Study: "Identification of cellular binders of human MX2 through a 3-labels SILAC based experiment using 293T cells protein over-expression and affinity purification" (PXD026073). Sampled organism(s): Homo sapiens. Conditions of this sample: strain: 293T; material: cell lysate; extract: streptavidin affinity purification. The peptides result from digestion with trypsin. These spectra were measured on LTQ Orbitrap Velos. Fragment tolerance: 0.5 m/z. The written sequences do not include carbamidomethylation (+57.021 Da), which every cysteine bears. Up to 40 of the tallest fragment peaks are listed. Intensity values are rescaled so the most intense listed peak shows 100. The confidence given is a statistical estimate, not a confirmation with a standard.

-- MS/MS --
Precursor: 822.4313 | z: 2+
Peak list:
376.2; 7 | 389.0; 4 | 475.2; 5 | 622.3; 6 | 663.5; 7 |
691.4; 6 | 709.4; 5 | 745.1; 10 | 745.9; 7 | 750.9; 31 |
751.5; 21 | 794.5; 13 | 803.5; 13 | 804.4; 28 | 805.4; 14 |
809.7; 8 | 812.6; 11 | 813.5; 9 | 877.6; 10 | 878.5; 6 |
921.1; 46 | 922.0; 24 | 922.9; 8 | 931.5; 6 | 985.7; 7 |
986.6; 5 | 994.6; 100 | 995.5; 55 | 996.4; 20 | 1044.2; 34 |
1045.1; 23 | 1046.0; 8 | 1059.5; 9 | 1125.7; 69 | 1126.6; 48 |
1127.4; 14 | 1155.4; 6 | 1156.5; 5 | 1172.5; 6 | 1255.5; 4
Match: EDQVIQLMNAIFSK[Label:13C(6)15N(2)]
Probability correct: 0.30
Observed mass: 1642.848 Da
Peak annotations: 389.0 y3, 691.4 y12-H2O²⁺, 931.5 y8, 1059.5 y9, 1172.5 y10, 1255.5 b11